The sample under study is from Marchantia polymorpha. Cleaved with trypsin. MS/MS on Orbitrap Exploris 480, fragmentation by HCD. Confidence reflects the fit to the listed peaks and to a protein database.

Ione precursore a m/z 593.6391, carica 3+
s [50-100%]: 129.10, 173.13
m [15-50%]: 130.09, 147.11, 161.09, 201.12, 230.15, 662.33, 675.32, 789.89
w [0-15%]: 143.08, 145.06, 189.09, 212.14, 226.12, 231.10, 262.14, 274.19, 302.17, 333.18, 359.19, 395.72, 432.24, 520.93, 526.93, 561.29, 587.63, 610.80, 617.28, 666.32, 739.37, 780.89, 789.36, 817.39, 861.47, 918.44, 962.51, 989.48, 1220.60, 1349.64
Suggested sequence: SITKEEETAKTEVADK
Reliability: near certain, 99%
Modifications: none
Molecular formula: C74H127N19O31
Monoisotopic mass: 1777.8945 Da
Error: +0.5 ppm
Bond coverage: 13 of 15
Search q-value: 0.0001
Neutral mass: 1777.895 Da
Residues the ladder does not order: S1-I2
Peak annotations: 147.11: y1 +K | 262.14: y2 +D | 333.18: y3 +A | 432.24: y4 +V | 561.29: y5 +E | 662.33: y6 +T | 395.72: y7(2+) +K | 861.47: y8 +A | 962.51: y9 +T | 1220.60: y11 +EE | 610.80: y11(2+) | 1349.64: y12 +E | 675.32: y12(2+) | 739.37: y13(2+) +K | 789.89: y14(2+) +T | 526.93: y14(3+) | 201.12: b2 +SI | 302.17: b3 +T | 817.39: b7 | 918.44: b8 +T | 989.48: b9 +A | 129.10: y1-H2O | 130.09: y1-NH3 | 666.32: y12-H2O(2+) | 780.89: y14-H2O(2+) | 173.13: a2 | 587.63: parent-H2O(3+) | 212.14: internal TK-H2O | 230.15: internal TK | 231.10: internal ET | 359.19: internal TKE